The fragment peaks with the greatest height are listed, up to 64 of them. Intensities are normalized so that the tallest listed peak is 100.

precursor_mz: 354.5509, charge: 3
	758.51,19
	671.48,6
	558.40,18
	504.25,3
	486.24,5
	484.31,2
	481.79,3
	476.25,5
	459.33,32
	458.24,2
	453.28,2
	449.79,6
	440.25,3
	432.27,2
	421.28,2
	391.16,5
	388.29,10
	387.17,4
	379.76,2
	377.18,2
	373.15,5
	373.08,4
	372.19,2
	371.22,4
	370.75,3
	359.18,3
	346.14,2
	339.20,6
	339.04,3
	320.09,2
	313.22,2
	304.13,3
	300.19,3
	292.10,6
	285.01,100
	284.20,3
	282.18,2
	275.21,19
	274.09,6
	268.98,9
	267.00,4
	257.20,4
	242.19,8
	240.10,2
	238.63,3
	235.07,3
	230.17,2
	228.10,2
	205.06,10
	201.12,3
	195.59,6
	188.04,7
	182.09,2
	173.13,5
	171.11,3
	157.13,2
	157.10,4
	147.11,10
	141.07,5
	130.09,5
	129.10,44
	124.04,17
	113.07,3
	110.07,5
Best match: VGM(ox)SLVALKK - secure, 99%
PTMs: oxidation on M3
Precursor mass error: -0.5 ppm
Share of listed intensity explained: 57%
Source protein: Histone H1t (H1-6, P22492)
Residues: 59-68
Precursor neutral mass: 1060.631 Da
Labelled peaks: {"a(2)": 129.10, "y(1)-NH3": 130.09, "y(1)": 147.11, "b(2)": 157.10, "VA internal": 171.11, "SL-CO internal": 173.13, "SL internal": 201.12, "GM(ox) internal": 205.06, "y(4)^2": 230.17, "M(ox)S internal": 235.07, "LK internal": 242.19, "y(2)-H2O": 257.20, "GM(ox)S-H2O internal": 274.09, "y(2)": 275.21, "SLV-H2O internal": 282.18, "LVA internal": 284.20, "GM(ox)S internal": 292.10, "SLV internal": 300.19, "b(3)": 304.13, "ALK internal": 313.22, "y(7)-H2O^2": 370.75, "b(4)-H2O": 373.15, "y(7)^2": 379.76, "y(3)": 388.29, "b(4)": 391.16, "y(8)-CH4SO^2": 421.28, "b(5)-CH4SO": 440.25, "y(9)-CH4SO^2": 449.79, "y(8)^2": 453.28, "y(4)": 459.33, "a(5)": 476.25, "y(9)^2": 481.79, "b(5)-H2O": 486.24, "b(5)": 504.25, "y(5)": 558.40, "y(6)": 671.48, "y(7)": 758.51}

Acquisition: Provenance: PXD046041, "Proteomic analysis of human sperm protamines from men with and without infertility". The sample was prepared from Homo sapiens. Recorded for this sample: material: sperm; extract: acid-extracted protamines, gel bands of protamine 1 and 2. Digestion enzyme: trypsin. The peptides were measured on Orbitrap Fusion Lumos.